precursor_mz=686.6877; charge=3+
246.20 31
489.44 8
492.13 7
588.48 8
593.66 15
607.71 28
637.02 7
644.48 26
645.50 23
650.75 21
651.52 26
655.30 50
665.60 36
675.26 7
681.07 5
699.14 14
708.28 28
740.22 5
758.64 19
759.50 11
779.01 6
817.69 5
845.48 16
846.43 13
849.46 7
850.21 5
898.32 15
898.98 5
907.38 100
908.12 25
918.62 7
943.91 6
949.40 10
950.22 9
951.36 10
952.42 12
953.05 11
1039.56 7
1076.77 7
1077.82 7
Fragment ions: 246.20 [y(2)] | 644.48 [y(6)] | 845.48 [y(8)] | 492.13 [y(9)(2+)] | 1039.56 [y(10)] | 489.44 [b(2)] | 588.48 [b(3)] | 758.64 [b(5)] | 918.62 [b(6)] | 1076.77 [b(8)] | 607.71 [b(9)(2+)] | 708.28 [b(11)(2+)] | 849.46 [b(14)(2+)] | 907.38 [b(15)(2+)] | 898.32 [b(15)-H2O(2+)] | 650.75 [y(12)(2+) or b(10)(2+)] | 681.07 [prec-H2O(3+)] | 759.50 [b(5)+i]
Suggested sequence: (+304.21)-ALVGIC(+57.02)TGHSNPGEDAR
Estimated probability: 0.99
PTMs: a TMTpro tag on the N-terminus and carbamidomethylation on C6 | Formula: C79[13C]7H141N25[15N]2O29S | Calculated mass: 2057.0285 Da | Explained intensity: 53% | Backbone bonds with an ion: 10 of 16 | Observed mass: 2057.041 Da

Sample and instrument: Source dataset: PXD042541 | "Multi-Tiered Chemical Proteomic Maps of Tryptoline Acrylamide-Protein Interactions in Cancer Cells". Source organism: Homo sapiens. Conditions of this sample: strain: Ramos; material: cells. The protease here was trypsin. Frag. method: CID. Low-resolution MS/MS; allow 0.5 m/z on fragment masses.